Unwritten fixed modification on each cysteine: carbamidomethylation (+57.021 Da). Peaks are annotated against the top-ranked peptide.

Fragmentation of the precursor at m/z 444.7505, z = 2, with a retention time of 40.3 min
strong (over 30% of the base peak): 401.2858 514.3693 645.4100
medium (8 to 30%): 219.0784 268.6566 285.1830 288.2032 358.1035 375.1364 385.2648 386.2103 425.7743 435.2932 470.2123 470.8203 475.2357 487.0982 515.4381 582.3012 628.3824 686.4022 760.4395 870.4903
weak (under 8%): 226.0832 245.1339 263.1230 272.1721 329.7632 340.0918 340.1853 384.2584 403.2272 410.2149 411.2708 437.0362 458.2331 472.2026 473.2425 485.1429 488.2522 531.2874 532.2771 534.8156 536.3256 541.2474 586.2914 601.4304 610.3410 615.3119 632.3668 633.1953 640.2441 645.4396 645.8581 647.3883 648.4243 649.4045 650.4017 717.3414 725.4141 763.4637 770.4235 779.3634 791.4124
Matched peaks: y2 = 288.2032; y3 = 401.2858; y4 = 514.3693; y5 = 645.4100; y6 = 760.4395; b3 = 375.1364; y3-NH3 = 384.2584; y5-NH3 = 628.3824; b2-H2O = 226.0832; b3-NH3 = 358.1035; b4-H2O = 470.2123; internal-ML = 245.1339; internal-DMLL = 473.2425
Suggested sequence: QDMLLIR
Confidence in the match: near certain, 99%
Close rivals: -
Mods: none
Formula: C38H69N11O11S
Theoretical neutral mass: 887.4899 Da
Precursor error: -3.9 ppm
Protein: Pyruvate dehydrogenase E1 component subunit alpha (pdhA, A0A0H3C8U6)
Location: 33-39
Neutral mass: 887.486 Da
Cleavage: one end was not made by the enzyme
Order not shown by the fragments: I6-R7

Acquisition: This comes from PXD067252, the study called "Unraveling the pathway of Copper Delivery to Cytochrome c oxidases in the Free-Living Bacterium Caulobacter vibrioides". Source organism: Caulobacter vibrioides NA1000. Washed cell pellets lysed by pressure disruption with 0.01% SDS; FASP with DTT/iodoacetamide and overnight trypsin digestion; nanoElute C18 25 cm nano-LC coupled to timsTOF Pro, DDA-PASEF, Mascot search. The sample: strain: NA1000; material: whole cells. Proteins were subjected to digestion with trypsin. For these measurements the instrument was timsTOF Pro.